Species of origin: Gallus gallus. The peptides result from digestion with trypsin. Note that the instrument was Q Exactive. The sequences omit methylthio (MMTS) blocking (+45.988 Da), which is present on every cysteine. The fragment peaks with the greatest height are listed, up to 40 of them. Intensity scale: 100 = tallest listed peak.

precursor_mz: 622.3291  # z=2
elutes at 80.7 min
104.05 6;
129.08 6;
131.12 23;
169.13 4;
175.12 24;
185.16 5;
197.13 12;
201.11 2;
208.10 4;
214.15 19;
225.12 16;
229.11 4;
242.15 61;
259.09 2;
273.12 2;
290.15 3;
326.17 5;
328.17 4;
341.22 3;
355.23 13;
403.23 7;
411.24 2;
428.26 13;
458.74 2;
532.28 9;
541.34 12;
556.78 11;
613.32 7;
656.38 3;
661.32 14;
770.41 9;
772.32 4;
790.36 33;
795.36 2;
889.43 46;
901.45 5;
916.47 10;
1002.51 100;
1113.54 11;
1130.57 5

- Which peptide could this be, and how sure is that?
  IQLVEEELDR
Match confidence: 0.99

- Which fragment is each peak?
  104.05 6 ?;
129.08 6 ?;
131.12 23 ?;
169.13 4 ?;
175.12 24 y1;
185.16 5 ?;
197.13 12 ?;
201.11 2 ?;
208.10 4 ?;
214.15 19 a2;
225.12 16 b2-NH3;
229.11 4 ?;
242.15 61 b2;
259.09 2 EE internal;
273.12 2 y2-NH3;
290.15 3 y2;
326.17 5 ?;
328.17 4 ?;
341.22 3 QLV internal;
355.23 13 b3;
403.23 7 y3;
411.24 2 ?;
428.26 13 ?;
458.74 2 ?;
532.28 9 y4;
541.34 12 ?;
556.78 11 y9-H2O²⁺;
613.32 7 p-H2O²⁺;
656.38 3 ?;
661.32 14 y5;
770.41 9 ?;
772.32 4 ?;
790.36 33 y6;
795.36 2 ?;
889.43 46 y7;
901.45 5 ?;
916.47 10 ?;
1002.51 100 y8;
1113.54 11 y9-NH3;
1130.57 5 y9